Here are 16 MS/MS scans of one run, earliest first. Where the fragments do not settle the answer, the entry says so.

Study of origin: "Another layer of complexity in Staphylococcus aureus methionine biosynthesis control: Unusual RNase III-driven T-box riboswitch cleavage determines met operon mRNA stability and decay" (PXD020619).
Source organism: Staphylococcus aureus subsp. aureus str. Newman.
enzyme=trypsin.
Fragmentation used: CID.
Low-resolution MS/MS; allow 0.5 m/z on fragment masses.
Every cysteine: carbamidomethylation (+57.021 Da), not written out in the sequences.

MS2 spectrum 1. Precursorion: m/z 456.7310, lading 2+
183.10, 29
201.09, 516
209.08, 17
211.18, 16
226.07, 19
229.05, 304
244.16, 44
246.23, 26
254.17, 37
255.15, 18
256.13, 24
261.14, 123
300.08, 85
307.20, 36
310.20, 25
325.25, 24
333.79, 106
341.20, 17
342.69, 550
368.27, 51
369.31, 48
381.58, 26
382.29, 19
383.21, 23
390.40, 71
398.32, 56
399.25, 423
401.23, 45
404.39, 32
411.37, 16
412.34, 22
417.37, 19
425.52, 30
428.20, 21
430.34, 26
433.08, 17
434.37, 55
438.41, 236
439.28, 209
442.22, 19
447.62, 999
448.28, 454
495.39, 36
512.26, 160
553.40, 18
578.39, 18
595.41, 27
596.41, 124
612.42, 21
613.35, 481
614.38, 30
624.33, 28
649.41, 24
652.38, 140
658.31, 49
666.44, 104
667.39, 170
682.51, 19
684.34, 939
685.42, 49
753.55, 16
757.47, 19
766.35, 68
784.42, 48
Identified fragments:
261.14 y2 +NK
398.32 y3 +H
512.26 y4 +N
613.35 y5 +T
307.20 y5++
684.34 y6 +A
342.69 y6++
399.25 y7++ +L
229.05 b2 +DL
300.08 b3 +A
401.23 b4 +T
652.38 b6 +NH
766.35 b7 +N
244.16 y2-NH3
667.39 y6-NH3
333.79 y6-H2O++
383.21 b4-H2O
201.09 a2
624.33 a6
447.62 precursor-H2O++
614.38 y5 M+1
685.42 y6 M+1
Candidate peptides:
- DLATNHNK - secure

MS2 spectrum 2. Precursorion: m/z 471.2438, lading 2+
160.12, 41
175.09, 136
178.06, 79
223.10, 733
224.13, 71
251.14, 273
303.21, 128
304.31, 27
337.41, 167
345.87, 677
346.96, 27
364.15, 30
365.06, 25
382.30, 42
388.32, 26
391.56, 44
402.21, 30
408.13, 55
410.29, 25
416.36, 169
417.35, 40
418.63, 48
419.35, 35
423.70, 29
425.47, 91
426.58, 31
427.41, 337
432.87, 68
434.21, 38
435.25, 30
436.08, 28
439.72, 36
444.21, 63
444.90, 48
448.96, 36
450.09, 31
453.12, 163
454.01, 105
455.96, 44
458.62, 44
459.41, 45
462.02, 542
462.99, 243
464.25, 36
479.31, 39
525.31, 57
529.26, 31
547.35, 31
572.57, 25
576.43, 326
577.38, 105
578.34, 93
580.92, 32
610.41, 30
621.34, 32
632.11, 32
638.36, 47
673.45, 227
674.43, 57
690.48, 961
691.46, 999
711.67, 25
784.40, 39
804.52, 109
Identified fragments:
175.09 y1 +R
691.46 y6
804.52 y7 +I
251.14 b2 +HI
364.15 b3 +I
479.31 b4 +D
673.45 y6-H2O
337.41 y6-H2O++
223.10 a2
462.02 precursor-H2O++
Candidate peptides:
- HIIDSSNR - uncertain
- HILDSSNR - uncertain
The I/L forms fit the peaks equally well.

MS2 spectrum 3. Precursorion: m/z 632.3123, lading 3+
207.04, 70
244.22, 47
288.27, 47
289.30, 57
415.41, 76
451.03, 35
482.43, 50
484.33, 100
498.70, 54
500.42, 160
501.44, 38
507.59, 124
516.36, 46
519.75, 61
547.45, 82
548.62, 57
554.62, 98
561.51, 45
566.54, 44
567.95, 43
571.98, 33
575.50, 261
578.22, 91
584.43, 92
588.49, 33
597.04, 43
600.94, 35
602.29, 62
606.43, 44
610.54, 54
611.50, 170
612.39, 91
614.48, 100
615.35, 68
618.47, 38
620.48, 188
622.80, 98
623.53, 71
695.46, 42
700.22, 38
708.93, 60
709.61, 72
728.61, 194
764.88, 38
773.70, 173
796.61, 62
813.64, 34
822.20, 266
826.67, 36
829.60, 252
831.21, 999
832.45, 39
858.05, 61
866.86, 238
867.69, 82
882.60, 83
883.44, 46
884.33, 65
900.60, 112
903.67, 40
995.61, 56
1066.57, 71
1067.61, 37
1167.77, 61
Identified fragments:
244.22 y2 +PK
500.42 y4 +QK
728.61 y6 +VE
829.60 y7 +T
415.41 y7++
900.60 y8 +A
451.03 y8++
507.59 y9++ +I
708.93 y12++ +CKD
773.70 y13++ +E
831.21 y14++ +D
554.62 y14+++
866.86 y15++ +A
995.61 b8
1066.57 b9 +A
584.43 b10++ +T
826.67 b14++
482.43 y4-H2O
611.50 y5-H2O
822.20 y14-H2O++
575.50 b10-H2O++
882.60 y8-H2O or b7
501.44 y4 M+1
1067.61 b9 M+1
Candidate peptides:
- YADECKDIATVEQKPK - secure

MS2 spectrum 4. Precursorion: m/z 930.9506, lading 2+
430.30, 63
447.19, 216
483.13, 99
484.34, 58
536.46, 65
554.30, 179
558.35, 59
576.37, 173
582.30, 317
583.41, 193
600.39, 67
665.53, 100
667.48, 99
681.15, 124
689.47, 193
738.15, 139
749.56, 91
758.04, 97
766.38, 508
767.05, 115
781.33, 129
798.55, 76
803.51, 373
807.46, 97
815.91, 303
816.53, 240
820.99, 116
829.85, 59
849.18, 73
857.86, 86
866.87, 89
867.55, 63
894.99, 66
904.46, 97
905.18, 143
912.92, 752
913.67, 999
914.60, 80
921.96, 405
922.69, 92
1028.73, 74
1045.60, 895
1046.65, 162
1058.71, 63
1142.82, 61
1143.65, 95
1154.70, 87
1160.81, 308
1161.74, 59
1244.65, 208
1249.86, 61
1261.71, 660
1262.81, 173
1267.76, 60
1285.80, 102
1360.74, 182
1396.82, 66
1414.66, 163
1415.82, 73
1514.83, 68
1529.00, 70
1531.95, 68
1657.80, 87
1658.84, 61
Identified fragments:
447.19 y4
576.37 y5 +E
689.47 y6 +L
803.51 y7 +N
1045.60 y9 +NK
1160.81 y10 +D
1261.71 y11 +T
1360.74 y12 +V
681.15 y12++
738.15 y13++ +N
1531.95 y14 +G
766.38 y14++
815.91 y15++ +V
866.87 y16++ +T
600.39 b6
816.53 b8 +TD
1058.71 b10 +NK
1285.80 b12 +NL
1414.66 b13 +E
1529.00 b14 +N
1657.80 b15 +E
430.30 y4-NH3
558.35 y5-H2O
1028.73 y9-NH3
1143.65 y10-NH3
1244.65 y11-NH3
1514.83 y14-NH3
582.30 b6-H2O
798.55 b8-H2O
1154.70 b11-H2O
1267.76 b12-H2O
1396.82 b13-H2O
921.96 precursor-H2O++
1046.65 y9 M+1
1161.74 y10 M+1
1262.81 y11 M+1
1415.82 b13 M+1
1658.84 b15 M+1
Candidate peptides:
- ETVGNVTDNKNLENEGK - secure

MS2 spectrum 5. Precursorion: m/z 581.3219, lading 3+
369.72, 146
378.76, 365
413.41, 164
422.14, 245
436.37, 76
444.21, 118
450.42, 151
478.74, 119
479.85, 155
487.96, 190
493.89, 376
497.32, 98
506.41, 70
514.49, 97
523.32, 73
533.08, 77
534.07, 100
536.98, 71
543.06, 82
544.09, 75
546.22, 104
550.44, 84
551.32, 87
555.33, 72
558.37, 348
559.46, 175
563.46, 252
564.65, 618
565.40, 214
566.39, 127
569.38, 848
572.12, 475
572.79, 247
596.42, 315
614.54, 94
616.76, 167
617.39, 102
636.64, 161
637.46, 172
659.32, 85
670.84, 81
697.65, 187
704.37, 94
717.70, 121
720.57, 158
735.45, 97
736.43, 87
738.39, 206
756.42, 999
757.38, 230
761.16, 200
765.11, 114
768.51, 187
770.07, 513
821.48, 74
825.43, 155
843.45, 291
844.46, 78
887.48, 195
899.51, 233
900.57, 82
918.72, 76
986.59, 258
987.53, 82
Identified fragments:
558.37 y6
659.32 y7 +T
756.42 y8 +P
378.76 y8++
843.45 y9 +S
422.14 y9++
487.96 y10++ +M
523.32 y11++ +A
497.32 b5
596.42 b6 +V
768.51 b8 +TA
899.51 b9 +M
450.42 b9++
986.59 b10 +S
493.89 b10++
770.07 b16++
444.21 y5-NH3
738.39 y8-H2O
757.38 y8 M+1
844.46 y9 M+1
900.57 b9 M+1
987.53 b10 M+1
Candidate peptides:
- GKVVLVTAMSPTPAGEGK - secure

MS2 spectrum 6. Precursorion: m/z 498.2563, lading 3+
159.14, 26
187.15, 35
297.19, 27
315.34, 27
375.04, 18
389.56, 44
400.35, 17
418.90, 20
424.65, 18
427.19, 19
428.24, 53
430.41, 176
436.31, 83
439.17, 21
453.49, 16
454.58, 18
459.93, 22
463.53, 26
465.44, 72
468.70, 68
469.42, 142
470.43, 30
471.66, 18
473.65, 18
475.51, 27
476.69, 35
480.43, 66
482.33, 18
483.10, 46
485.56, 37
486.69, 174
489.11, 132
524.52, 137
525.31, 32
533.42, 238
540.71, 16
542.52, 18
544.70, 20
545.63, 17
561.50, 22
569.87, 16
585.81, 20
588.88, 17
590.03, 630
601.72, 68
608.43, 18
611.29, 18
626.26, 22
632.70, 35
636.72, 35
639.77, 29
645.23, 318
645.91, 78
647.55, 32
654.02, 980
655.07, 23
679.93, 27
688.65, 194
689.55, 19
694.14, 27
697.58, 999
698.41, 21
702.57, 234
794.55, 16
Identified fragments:
469.42 y7++
533.42 y8++ +Q
590.03 y9++ +I
654.02 y10++ +Q
436.31 y10+++
697.58 y11++ +S
187.15 b2 +VS
315.34 b3 +Q
428.24 b4 +I
524.52 y8-H2O++
430.41 y10-H2O+++
688.65 y11-H2O++
297.19 b3-H2O
159.14 a2
Candidate peptides:
- VSQIQSDHLFYR - secure

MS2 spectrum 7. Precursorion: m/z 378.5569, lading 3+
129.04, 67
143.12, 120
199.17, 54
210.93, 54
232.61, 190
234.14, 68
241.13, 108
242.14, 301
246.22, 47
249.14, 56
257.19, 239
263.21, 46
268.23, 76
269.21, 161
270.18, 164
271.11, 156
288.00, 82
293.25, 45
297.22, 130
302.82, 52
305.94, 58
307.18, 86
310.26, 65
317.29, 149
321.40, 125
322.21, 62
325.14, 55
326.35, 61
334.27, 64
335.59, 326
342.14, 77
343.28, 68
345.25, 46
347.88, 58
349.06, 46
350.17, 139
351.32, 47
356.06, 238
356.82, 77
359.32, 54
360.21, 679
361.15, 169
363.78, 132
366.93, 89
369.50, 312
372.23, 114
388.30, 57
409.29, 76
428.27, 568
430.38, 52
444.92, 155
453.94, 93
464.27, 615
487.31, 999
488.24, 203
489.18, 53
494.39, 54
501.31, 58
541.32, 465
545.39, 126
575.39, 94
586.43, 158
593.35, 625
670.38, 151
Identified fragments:
246.22 y2 +VK
317.29 y3 +A
464.27 y4 +F
232.61 y4++
593.35 y5 +E
297.22 y5++
242.14 b2 +KI
428.27 b4 +DA
541.32 b5 +I
670.38 b6 +E
335.59 b6++
409.29 b7++ +F
444.92 b8++ +A
Candidate peptides:
- KIDAIEFAVK - secure

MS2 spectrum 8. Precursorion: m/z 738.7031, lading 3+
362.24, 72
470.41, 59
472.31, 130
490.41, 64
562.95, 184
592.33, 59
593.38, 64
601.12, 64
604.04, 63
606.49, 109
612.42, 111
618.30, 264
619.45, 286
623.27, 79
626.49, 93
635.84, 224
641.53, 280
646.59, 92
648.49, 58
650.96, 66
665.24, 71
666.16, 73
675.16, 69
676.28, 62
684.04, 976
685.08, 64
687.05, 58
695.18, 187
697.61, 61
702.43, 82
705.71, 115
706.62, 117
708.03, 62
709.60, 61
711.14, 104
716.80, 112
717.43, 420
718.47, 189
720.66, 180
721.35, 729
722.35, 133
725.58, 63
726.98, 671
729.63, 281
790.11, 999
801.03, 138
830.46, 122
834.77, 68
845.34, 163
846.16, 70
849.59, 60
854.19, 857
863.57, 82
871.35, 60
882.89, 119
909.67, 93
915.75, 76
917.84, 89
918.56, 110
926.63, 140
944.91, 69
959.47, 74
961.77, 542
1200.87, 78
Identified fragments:
562.95 y9++
619.45 y10++ +L
684.04 y11++ +E
790.11 y13++ +VI
854.19 y14++ +Q
917.84 y15++ +Q
612.42 y15+++
961.77 y16++ +S
641.53 y16+++
909.67 b15++
362.24 b3-H2O
618.30 b5-H2O
717.43 b6-H2O
830.46 b7-H2O
959.47 b8-H2O
718.47 b6-H2O M+1
Candidate peptides:
- EYSQQVIELNEKENLYSK - probable

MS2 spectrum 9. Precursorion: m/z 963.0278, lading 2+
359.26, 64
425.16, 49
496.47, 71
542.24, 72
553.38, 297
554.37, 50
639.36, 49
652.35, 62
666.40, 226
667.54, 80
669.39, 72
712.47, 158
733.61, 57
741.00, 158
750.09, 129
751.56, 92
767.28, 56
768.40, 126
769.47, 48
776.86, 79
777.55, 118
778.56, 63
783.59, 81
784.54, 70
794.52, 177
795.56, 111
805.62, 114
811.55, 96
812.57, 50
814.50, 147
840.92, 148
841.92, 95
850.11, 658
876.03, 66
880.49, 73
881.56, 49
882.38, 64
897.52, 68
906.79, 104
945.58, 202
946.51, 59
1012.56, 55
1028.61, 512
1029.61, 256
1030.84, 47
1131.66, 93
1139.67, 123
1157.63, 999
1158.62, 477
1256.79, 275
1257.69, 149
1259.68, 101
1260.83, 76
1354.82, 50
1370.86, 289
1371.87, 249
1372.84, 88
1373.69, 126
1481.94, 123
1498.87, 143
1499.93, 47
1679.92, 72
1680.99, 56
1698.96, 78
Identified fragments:
359.26 y3 +IVK
496.47 y4 +H
553.38 y5 +G
666.40 y6 +I
794.52 y7 +Q
1028.61 y9 +AY
1157.63 y10 +E
1256.79 y11 +V
1370.86 y12 +N
1498.87 y13 +Q
750.09 y13++
814.50 y14++ +E
1698.96 y15 +A
850.11 y15++
906.79 y16++ +L
669.39 b6
768.40 b7 +V
897.52 b8 +E
1131.66 b10 +AY
1259.68 b11 +Q
1679.92 b15
777.55 y7-NH3
1139.67 y10-H2O
741.00 y13-H2O++
805.62 y14-H2O++
652.35 b6-NH3
751.56 b7-NH3
880.49 b8-NH3
1354.82 b12-H2O
554.37 y5 M+1
667.54 y6 M+1
769.47 b7 M+1
778.56 y7-NH3 M+1
795.56 y7 M+1
881.56 b8-NH3 M+1
1029.61 y9 M+1
1158.62 y10 M+1
1257.69 y11 M+1
1260.83 b11 M+1
1371.87 y12 M+1
1499.93 y13 M+1
Candidate peptides:
- ILAEQNVEAYQIGHIVK - secure

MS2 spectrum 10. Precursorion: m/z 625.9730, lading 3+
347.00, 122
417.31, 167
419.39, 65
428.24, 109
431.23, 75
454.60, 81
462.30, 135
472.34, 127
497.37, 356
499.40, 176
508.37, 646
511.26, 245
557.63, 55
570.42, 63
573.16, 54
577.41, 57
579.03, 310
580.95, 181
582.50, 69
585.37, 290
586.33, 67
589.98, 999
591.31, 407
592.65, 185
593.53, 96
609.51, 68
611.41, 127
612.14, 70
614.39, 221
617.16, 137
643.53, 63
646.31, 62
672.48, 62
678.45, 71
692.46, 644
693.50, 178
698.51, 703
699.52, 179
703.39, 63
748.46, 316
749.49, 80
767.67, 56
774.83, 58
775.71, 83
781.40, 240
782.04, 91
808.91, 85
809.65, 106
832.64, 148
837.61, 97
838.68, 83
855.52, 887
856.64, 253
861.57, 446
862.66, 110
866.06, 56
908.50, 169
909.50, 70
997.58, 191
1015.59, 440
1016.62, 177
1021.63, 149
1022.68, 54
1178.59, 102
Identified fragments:
462.30 y4
591.31 y5 +E
692.46 y6 +T
347.00 y6++
855.52 y7 +Y
428.24 y7++
1015.59 y8 +C
508.37 y8++
1178.59 y9 +Y
589.98 y9++
646.31 y10++ +L
472.34 b4
585.37 b5 +I
698.51 b6 +L
861.57 b7 +Y
431.23 b7++
1021.63 b8 +C
511.26 b8++
643.53 b10++ +YT
419.39 y7-H2O++
499.40 y8-H2O++
580.95 y9-H2O++
808.91 b13++ or y13-H2O++
586.33 b5 M+1
693.50 y6 M+1
699.52 b6 M+1
856.64 y7 M+1
862.66 b7 M+1
1016.62 y8 M+1
1022.68 b8 M+1
Candidate peptides:
- IKDDILYCYTEDSIK - secure

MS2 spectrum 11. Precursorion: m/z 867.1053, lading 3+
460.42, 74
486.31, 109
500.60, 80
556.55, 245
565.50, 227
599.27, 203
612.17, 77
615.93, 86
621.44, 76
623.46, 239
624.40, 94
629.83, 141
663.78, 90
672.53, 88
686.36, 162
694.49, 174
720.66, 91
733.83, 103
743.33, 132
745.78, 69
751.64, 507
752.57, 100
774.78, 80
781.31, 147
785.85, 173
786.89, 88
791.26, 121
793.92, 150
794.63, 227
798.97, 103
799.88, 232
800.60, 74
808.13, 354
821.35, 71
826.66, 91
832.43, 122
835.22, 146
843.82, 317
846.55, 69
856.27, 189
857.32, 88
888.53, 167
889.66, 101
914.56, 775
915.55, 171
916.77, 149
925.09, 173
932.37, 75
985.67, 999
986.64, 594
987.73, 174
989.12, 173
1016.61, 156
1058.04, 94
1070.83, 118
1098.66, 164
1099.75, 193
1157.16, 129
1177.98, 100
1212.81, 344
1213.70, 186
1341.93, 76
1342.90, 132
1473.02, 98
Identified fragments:
460.42 y4
623.46 y5 +Y
914.56 y7 +YQ
985.67 y8 +A
1098.66 y9 +I
1212.81 y10 +N
1341.93 y11 +E
486.31 b4
599.27 b5 +L
686.36 b6 +S
888.53 b8 +SD
1016.61 b9 +K
629.83 b11++ +LE
694.49 b12++ +E
808.13 b14++ +NI
925.09 b16++ +AY
989.12 b17++ +Q
1070.83 b18++ +Y
798.97 b14-H2O++
751.64 y6 or b13++
843.82 b15++ or y21+++
624.40 y5 M+1
889.66 b8 M+1
915.55 y7 M+1
986.64 y8 M+1
1213.70 y10 M+1
Candidate peptides:
- AREELSSDKLEENIAYQYATIR - secure

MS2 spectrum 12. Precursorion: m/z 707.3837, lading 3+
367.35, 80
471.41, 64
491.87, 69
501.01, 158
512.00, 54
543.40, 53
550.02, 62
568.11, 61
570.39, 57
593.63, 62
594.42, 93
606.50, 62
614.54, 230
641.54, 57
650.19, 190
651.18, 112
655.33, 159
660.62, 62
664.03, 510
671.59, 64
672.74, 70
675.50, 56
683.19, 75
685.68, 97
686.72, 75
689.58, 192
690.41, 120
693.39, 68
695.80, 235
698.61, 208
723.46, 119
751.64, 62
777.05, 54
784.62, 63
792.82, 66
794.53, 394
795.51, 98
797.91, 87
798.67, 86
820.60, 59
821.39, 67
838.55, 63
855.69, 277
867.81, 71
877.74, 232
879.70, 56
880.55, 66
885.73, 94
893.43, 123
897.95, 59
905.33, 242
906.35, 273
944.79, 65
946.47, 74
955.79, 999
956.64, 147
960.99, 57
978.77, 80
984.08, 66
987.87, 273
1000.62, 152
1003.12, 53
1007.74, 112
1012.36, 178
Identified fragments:
367.35 y3 +GYK
723.46 y6 +DQL
794.53 y7 +A
893.43 y8 +V
1007.74 y9 +N
471.41 b5
570.39 b6 +V
671.59 b7 +T
784.62 b8 +L
885.73 b9 +T
1000.62 b10 +D
501.01 b10++
614.54 b12++ +IN
664.03 b13++ +V
877.74 b17++
906.35 b18++ +G
987.87 b19++ +Y
978.77 b19-H2O++
795.51 y7 M+1
Candidate peptides:
- RGISGVTLTDINVADQLGYK - secure

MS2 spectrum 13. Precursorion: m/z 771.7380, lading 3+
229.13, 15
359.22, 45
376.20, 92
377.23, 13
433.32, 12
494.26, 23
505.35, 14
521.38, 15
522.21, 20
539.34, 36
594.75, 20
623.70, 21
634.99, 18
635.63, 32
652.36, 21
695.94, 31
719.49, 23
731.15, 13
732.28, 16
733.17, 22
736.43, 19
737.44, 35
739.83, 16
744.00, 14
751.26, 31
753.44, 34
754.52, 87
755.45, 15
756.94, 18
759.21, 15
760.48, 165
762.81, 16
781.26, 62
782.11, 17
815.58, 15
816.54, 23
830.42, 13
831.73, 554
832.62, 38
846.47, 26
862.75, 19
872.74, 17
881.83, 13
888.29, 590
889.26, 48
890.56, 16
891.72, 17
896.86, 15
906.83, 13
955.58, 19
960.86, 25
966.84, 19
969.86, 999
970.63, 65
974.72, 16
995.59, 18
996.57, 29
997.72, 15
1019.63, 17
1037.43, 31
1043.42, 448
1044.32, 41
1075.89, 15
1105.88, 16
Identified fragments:
846.47 y7
781.26 y14++
831.73 y15++ +T
888.29 y16++ +I
969.86 y17++ +Y
1043.42 y18++ +F
695.94 y18+++
376.20 b3 +NNF
539.34 b4 +Y
652.36 b5 +I
753.44 b6 +T
377.23 b3 M+1
Candidate peptides:
- NNFYITPSGMLTKPQFDLVK - secure

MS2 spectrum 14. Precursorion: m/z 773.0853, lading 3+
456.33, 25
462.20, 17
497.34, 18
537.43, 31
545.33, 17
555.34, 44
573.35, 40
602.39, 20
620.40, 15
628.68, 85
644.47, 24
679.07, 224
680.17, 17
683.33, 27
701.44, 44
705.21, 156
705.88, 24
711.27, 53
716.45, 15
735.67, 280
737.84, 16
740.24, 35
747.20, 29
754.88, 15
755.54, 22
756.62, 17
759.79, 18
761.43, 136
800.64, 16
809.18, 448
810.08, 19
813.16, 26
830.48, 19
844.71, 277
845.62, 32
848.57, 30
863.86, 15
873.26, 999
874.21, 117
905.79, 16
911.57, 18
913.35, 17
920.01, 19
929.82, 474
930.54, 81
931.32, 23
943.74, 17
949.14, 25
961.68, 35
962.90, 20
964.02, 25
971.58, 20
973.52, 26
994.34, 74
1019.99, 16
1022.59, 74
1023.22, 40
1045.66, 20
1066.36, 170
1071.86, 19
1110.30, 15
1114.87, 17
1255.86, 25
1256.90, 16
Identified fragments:
930.54 y8
1255.86 y11 +PID
628.68 y11++
679.07 y12++ +T
735.67 y13++ +I
809.18 y14++ +F
844.71 y15++ +A
873.26 y16++ +G
929.82 y17++ +L
994.34 y18++ +E
1022.59 y19++ +G
1066.36 y20++ +S
573.35 b6
701.44 b8 +GA
848.57 b9 +F
961.68 b10 +I
705.21 y20-H2O+++
555.34 b6-H2O
683.33 b8-H2O
1256.90 y11 M+1
Candidate peptides:
- VSSGELGAFITPIDITADKINR - secure

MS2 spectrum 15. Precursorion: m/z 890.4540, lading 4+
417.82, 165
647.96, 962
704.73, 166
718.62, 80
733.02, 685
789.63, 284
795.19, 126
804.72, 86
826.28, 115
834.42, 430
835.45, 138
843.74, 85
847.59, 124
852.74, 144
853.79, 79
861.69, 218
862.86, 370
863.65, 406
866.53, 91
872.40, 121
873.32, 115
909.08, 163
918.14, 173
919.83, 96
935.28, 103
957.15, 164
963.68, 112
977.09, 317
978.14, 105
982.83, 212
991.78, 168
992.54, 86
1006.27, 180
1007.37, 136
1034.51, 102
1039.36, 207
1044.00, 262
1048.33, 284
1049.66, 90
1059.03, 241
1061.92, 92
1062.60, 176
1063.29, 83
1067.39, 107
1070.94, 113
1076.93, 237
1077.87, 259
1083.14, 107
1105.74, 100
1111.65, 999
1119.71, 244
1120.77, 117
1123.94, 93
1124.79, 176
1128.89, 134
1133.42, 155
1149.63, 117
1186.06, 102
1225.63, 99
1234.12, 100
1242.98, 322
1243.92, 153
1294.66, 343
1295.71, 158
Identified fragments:
834.42 y7
417.82 y7++
1034.51 y9 +AE
1294.66 y11 +PY
647.96 y11++
733.02 y13++ +GI
862.86 y15++ +FL
977.09 y17++ +DI
1061.92 y19++ +GL
1119.71 y20++ +D
1234.12 y22++ +TQ
1111.65 y31+++
861.69 b17++
918.14 b18++ +I
991.78 b19++ +F
1048.33 b20++ +L
1076.93 b21++ +G
1133.42 b22++ +I
789.63 y14++ or y21+++
835.45 y7 M+1
1295.71 y11 M+1
Candidate peptides:
- INTTGGQIHGITQDGLDIFLGIPYAEPPVHDNR - secure

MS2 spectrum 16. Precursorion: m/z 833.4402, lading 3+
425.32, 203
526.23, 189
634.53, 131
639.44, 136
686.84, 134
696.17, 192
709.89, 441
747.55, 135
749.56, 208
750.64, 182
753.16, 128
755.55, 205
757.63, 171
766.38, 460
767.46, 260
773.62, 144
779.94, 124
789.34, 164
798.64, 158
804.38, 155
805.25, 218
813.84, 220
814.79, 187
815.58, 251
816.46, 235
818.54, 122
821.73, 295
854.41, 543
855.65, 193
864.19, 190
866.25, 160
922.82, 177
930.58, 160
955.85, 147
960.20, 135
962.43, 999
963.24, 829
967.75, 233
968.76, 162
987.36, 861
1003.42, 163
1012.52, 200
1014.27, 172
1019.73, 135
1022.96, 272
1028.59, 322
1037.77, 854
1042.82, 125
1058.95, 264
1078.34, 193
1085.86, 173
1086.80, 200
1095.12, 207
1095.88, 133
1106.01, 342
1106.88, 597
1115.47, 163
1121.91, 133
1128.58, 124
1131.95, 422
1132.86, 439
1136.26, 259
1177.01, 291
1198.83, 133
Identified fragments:
425.32 y3 +DYK
526.23 y4 +T
639.44 y5 +I
854.41 y7 +SQ
967.75 y8 +L
1086.80 y21++
1028.59 b12
1198.83 b14 +GL
709.89 b16++ +GY
766.38 b17++ +L
930.58 b20++ +LSQ
987.36 b21++ +I
1037.77 b22++ +T
1095.12 b23++ +D
968.76 y8 M+1
Candidate peptides:
- VGGIGTGGGMIQGLGYLLSQITDYK - probable